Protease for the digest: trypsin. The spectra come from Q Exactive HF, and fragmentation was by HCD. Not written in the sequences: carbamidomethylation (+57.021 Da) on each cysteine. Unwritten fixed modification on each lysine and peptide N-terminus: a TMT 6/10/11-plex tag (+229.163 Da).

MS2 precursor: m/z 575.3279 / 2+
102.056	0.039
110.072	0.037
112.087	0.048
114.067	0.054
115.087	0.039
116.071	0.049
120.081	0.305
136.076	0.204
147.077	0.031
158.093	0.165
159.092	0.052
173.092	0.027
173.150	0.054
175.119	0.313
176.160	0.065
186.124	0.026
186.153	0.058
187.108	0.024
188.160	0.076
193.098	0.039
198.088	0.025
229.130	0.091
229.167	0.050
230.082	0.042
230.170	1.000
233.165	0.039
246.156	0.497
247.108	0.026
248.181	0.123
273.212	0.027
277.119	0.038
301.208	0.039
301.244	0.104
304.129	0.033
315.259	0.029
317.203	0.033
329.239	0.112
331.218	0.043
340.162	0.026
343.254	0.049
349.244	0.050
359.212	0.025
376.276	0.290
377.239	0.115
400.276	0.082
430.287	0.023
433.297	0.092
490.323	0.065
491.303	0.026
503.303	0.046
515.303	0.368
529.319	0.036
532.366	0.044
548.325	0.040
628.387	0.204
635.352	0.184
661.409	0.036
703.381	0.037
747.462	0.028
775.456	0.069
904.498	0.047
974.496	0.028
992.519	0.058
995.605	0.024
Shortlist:
1. VADLFEAR (very high, 99%)
Modified residues: only the fixed ones | Formula: C49[13C]4H85N12[15N]O15 | Precursor error: +1.7 ppm | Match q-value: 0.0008 | Precursor neutral mass: 1148.641 Da | Residues whose order the peaks leave open: none
Fragment ions: 102.056 immonium E | 112.087 immonium R-NH3 | 120.081 immonium F | 158.093 y1-NH3 | 175.119 y1 | 229.130 y2-NH3 | 230.170 tag ion | 246.156 y2 | 277.119 internal FE | 301.244 a1 | 329.239 b1 | 400.276 b2 | 515.303 b3 | 628.387 b4 | 635.352 y5 | 747.462 a5 | 775.456 b5 | 904.498 b6